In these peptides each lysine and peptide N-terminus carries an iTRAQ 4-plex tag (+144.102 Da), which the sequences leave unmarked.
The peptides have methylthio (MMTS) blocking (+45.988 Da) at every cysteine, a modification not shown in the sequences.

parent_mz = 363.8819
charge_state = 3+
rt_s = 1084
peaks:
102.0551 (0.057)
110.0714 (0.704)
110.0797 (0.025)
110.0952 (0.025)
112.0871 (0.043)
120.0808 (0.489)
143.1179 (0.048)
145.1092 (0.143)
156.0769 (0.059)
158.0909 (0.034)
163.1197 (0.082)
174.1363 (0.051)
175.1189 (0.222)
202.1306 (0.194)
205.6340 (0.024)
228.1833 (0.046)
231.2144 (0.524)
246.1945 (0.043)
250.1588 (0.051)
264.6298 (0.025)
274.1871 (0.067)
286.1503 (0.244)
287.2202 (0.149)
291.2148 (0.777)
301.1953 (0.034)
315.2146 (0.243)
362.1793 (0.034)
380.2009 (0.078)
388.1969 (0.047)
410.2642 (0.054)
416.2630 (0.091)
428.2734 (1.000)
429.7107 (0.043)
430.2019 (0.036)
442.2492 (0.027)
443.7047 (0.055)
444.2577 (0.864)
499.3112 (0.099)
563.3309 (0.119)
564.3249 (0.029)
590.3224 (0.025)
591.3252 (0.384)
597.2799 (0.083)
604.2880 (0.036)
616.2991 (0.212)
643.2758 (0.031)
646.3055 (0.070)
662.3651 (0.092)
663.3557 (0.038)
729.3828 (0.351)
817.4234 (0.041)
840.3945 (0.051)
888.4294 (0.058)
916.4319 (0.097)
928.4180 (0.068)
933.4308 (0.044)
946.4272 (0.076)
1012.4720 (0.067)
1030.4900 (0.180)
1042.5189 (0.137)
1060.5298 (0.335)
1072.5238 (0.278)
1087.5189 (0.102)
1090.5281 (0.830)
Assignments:
102.0551	imm E
110.0714	imm H
120.0808	imm F
145.1092	whole tag
174.1363	a1
202.1306	b1
250.1588	y3^2
274.1871	y1-NH3
287.2202	a2
291.2148	y1
315.2146	b2
410.2642	y2-H2O
416.2630	a3
428.2734	y2
444.2577	b3
499.3112	y3
563.3309	a4
591.3252	b4
662.3651	b5
Likeliest peptide: GIEFAHK [99%]
Modified residues: only the fixed ones
Molecular formula: C45[13C]6H80N12[15N]2O12
Monoisotopic mass: 1088.6222 Da
Precursor error: +1.5 ppm
Backbone bonds with an ion: 6 of 6
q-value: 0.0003
Order not shown by the fragments: none

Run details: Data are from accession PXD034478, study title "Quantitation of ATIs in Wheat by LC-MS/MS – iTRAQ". Species in the dataset: Triticum aestivum and Triticum turgidum subsp. durum. The sample: material: wholemeal flour (grain); extract: total extractable protein (50% 1-propanol, Tris-HCl, DTT), tryptic peptides; itraq mix: control cultivar (114, 116) and ATI-silenced line (115, 117). Digestion protease: trypsin. Note that the instrument was Q Exactive HF.